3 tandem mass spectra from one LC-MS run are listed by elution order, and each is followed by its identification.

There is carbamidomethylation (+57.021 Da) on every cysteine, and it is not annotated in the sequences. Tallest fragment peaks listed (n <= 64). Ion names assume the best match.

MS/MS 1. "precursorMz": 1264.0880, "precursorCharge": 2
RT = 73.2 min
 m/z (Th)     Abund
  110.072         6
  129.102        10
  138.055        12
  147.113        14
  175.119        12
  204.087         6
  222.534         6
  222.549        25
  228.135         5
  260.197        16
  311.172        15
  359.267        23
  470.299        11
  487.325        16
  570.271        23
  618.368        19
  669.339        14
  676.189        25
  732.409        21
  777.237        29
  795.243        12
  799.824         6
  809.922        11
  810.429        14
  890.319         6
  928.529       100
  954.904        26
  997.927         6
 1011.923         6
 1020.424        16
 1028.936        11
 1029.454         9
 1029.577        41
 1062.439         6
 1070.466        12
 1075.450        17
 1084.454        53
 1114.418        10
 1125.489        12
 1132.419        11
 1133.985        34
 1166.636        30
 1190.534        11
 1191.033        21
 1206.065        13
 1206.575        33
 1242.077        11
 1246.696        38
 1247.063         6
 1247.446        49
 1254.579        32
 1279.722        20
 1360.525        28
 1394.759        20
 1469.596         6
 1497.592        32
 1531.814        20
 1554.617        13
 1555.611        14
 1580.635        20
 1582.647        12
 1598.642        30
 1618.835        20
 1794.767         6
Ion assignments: immonium H at 110.07, y1-H2O at 129.10, y1 at 147.11, y2 at 260.20, internal PVN at 311.17, y3 at 359.27, y4-NH3 at 470.30, y4 at 487.33, internal PVNMQ at 570.27, y5 at 618.37, internal PVNMQV at 669.34, y6 at 732.41, y14^2+ at 809.92, y14^2+ 13C at 810.43, y8 at 928.53, y9 at 1029.58, y10 at 1166.64, y11 at 1279.72, y12 at 1394.76, y13 at 1531.81, y14 at 1618.84
Top hit: CWSTCTLSHDIHTPVNMQVLK, probability 0.90
Precursor error: -8.0 ppm
Taxon: Homo sapiens
Stretches of unproven order: C1-L7, P14-V15

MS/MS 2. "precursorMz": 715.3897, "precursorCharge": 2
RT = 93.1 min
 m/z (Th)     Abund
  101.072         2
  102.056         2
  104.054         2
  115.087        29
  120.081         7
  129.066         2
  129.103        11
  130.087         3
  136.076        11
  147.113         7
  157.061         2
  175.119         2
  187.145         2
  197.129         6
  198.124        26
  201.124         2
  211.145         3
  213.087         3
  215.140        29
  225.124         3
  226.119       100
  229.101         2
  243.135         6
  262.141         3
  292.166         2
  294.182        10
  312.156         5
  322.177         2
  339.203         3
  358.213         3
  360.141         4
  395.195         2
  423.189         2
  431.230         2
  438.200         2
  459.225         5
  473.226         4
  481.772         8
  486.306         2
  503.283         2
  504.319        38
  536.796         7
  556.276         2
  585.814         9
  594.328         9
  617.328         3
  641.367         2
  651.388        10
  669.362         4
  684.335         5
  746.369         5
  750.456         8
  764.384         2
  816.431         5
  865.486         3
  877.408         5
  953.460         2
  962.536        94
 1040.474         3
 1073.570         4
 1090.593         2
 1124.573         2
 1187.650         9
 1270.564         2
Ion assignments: immonium Q at 101.07, a1 at 102.06, immonium F at 120.08, y1-H2O at 129.10, y1-NH3 at 130.09, y1 at 147.11, internal PQ-CO at 198.12, internal LP at 211.15, internal PD at 213.09, a2 at 215.14, b2-H2O at 225.12, internal PQ at 226.12, b2 at 243.14, y2 at 294.18, internal PDV at 312.16, b3-H2O at 322.18, internal LPQ at 339.20, internal FPL at 358.21, internal PQPD at 438.20, internal PDVF at 459.23, y8^2+ at 481.77, y4-H2O at 486.31, y4 at 504.32, y9-H2O^2+ at 536.80, internal PDVFP at 556.28, y10-NH3^2+ at 585.81, y10^2+ at 594.33, y5 at 651.39, internal PDVFPL at 669.36, internal PQPDVF at 684.34, y6 at 750.46, y7 at 865.49, y8 at 962.54, y9-NH3 at 1073.57, y9 at 1090.59, y10 at 1187.65
Top hit: Q[+0.9840]LPQPDVFPLFK, probability 0.99
Precursor error: -0.3 ppm
Taxon: Homo sapiens
Stretches of unproven order: Q1-L2, P9-L10
Probable second peptide in the scan: YKPMMIITEYMENGALDK (3+, m/z 716.35): y2 at 262.14, b2 at 292.17, y5 at 503.28, y6 at 617.33, y7 at 746.37, b6 at 764.38, y8 at 877.41, y9 at 1040.47, y11 at 1270.56

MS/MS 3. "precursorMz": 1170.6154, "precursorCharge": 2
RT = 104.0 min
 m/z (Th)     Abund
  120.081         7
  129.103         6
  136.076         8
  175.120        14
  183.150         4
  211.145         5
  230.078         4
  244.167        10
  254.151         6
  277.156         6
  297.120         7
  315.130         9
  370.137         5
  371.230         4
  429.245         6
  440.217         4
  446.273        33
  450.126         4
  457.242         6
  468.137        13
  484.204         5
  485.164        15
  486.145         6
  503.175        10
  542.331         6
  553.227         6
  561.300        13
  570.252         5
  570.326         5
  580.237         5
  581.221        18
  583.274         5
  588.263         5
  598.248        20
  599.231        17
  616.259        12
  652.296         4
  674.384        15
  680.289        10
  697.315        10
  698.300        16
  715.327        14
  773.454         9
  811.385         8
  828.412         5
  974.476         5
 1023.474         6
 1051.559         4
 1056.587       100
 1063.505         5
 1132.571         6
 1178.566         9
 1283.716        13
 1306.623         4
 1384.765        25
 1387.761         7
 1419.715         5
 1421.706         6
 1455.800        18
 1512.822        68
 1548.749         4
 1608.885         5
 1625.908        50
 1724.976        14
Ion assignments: y1 at 175.12, internal IP-CO at 183.15, internal IP at 211.15, b2 at 230.08, internal GTLV at 371.23, y4-NH3 at 429.25, y4 at 446.27, b5-H2O at 485.16, b5-NH3 at 486.15, b5 at 503.18, y5 at 561.30, a6 at 588.26, b6-H2O at 598.25, b6-NH3 at 599.23, b6 at 616.26, y6 at 674.38, b7-H2O at 697.32, b7-NH3 at 698.30, b7 at 715.33, y7 at 773.45, b8-NH3 at 811.39, b8 at 828.41, y9 at 1056.59, y11 at 1283.72, y12 at 1384.77, y13 at 1455.80, y14 at 1512.82, y15-NH3 at 1608.89, y15 at 1625.91, y16 at 1724.98
Top hit: NN[+0.9840]DGTLVLGATNIPWVLDSAIR, probability 0.95; or N[+0.9840]NDGTLVLGATNIPWVLDSAIR, probability 0.05
Localization is not certain.
Precursor error: +1.8 ppm
Taxon: Homo sapiens
Stretches of unproven order: N1-N2, D3-T5, N12-I13, P14-W15, S19-I21

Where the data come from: Sample from Homo sapiens. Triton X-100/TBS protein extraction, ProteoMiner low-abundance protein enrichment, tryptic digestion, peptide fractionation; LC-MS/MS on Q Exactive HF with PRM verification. Fragmented by HCD.